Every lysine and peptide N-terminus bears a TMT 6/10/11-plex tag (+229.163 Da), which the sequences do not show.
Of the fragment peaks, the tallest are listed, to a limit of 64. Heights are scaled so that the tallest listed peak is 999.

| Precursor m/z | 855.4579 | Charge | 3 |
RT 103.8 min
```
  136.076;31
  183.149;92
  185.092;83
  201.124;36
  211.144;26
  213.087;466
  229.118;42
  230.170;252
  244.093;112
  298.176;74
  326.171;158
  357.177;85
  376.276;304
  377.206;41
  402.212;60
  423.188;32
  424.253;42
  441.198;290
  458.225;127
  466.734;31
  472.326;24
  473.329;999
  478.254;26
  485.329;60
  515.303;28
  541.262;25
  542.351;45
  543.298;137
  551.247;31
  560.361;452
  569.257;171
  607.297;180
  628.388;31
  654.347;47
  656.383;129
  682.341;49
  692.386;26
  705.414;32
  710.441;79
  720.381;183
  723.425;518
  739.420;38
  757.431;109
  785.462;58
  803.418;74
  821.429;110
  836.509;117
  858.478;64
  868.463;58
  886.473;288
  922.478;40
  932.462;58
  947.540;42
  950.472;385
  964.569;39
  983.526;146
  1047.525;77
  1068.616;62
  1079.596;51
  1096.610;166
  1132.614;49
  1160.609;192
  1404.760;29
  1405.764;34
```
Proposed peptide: M(ox)TEITEPIPDIDQLYSPK - 99%
PTMs: oxidation on M1
Precursor mass error: +0.8 ppm
Explained intensity: 88%
Bonds covered: 15 of 17
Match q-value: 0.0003
Fragment ions:
```
  136.076;31 (immonium Y)
  183.149;92 (int. PI-CO)
  185.092;83 (int. SP)
  201.124;36 (int. DI-CO)
  211.144;26 (int. PI)
  213.087;466 (int. PD)
  229.118;42 (int. DI)
  230.170;252 (tag ion)
  244.093;112 (int. DQ)
  298.176;74 (n/a)
  326.171;158 (int. IPD)
  357.177;85 (int. IDQ)
  376.276;304 (y1+)
  377.206;41 (b1+)
  402.212;60 (n/a)
  423.188;32 (n/a)
  424.253;42 (n/a)
  441.198;290 (int. PDID)
  458.225;127 (n/a)
  466.734;31 (n/a)
  472.326;24 (n/a)
  473.329;999 (y2+)
  478.254;26 (b2+)
  485.329;60 (n/a)
  515.303;28 (n/a)
  541.262;25 (n/a)
  542.351;45 (y3-H2O+)
  543.298;137 (b3-CH4SO+)
  551.247;31 (n/a)
  560.361;452 (y3+)
  569.257;171 (int. PDIDQ)
  607.297;180 (b3+)
  628.388;31 (n/a)
  654.347;47 (n/a)
  656.383;129 (b4-CH4SO+)
  682.341;49 (int. PDIDQL)
  692.386;26 (a4+)
  705.414;32 (y4-H2O+)
  710.441;79 (n/a)
  720.381;183 (b4+)
  723.425;518 (y4+)
  739.420;38 (n/a)
  757.431;109 (b5-CH4SO+)
  785.462;58 (n/a)
  803.418;74 (b5-H2O+)
  821.429;110 (b5+)
  836.509;117 (y5+)
  858.478;64 (n/a)
  868.463;58 (n/a)
  886.473;288 (b6-CH4SO+)
  922.478;40 (a6+)
  932.462;58 (b6-H2O+)
  947.540;42 (y6-NH3+)
  950.472;385 (b6+)
  964.569;39 (y6+)
  983.526;146 (b7-CH4SO+)
  1047.525;77 (b7+)
  1068.616;62 (n/a)
  1079.596;51 (y7+)
  1096.610;166 (b8-CH4SO+)
  1132.614;49 (a8+)
  1160.609;192 (b8+)
  1404.760;29 (y10+)
  1405.764;34 (y10+ iso1)
```

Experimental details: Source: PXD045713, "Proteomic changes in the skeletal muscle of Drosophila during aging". The biological material was derived from Drosophila melanogaster. Sample details: run type: fraction series; strain: w1118; material: thorax (skeletal muscle), male; mixed conditions: age 1 week and 8 weeks; fraction: 15. The digesting enzyme was trypsin. Precursors were fragmented using HCD; instrument: Orbitrap Fusion.